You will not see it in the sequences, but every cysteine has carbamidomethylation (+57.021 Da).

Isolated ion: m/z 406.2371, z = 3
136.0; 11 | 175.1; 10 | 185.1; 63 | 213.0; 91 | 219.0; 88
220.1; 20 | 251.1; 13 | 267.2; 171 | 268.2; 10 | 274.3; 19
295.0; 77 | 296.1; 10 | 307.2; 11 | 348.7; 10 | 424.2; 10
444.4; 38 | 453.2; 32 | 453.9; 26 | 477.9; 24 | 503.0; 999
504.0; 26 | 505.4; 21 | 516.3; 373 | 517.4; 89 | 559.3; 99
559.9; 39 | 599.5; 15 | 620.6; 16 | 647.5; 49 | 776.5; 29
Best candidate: VLVEGVN(deam)MVKK (confidence 95%)
Mods: deamidation on N7 | Formula: C54H97N13O16S | Matched intensity: 55% | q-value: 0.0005 | Source protein: Large ribosomal subunit protein uL24 (rplX, P0CI78) | Protein's organism: Bacillus subtilis | Stretches of unproven order: G5-N7, M8-K11
Fragment assignments:
136.0; 11 = unknown | 175.1; 10 = unknown | 185.1; 63 = a(2) | 213.0; 91 = b(2) | 219.0; 88 = unknown
220.1; 20 = unknown | 251.1; 13 = unknown | 267.2; 171 = unknown | 268.2; 10 = unknown | 274.3; 19 = unknown
295.0; 77 = unknown | 296.1; 10 = unknown | 307.2; 11 = unknown | 348.7; 10 = unknown | 424.2; 10 = unknown
444.4; 38 = y(8)-H2O(2+) | 453.2; 32 = y(8)(2+) | 453.9; 26 = unknown | 477.9; 24 = unknown | 503.0; 999 = y(9)(2+)
504.0; 26 = unknown | 505.4; 21 = y(4) | 516.3; 373 = unknown | 517.4; 89 = unknown | 559.3; 99 = y(10)(2+)
559.9; 39 = unknown | 599.5; 15 = unknown | 620.6; 16 = unknown | 647.5; 49 = unknown | 776.5; 29 = y(7)

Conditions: Taxonomy: Bacillus subtilis subsp. subtilis str. 168. Recorded for this sample: strain: 168; material: cells; medium: LB; extract: anti-FLAG affinity pull-down, in-gel tryptic digest. Proteolytic enzyme: trypsin. Data were collected on Q Exactive Plus. Low-resolution MS/MS; allow 0.5 m/z on fragment masses.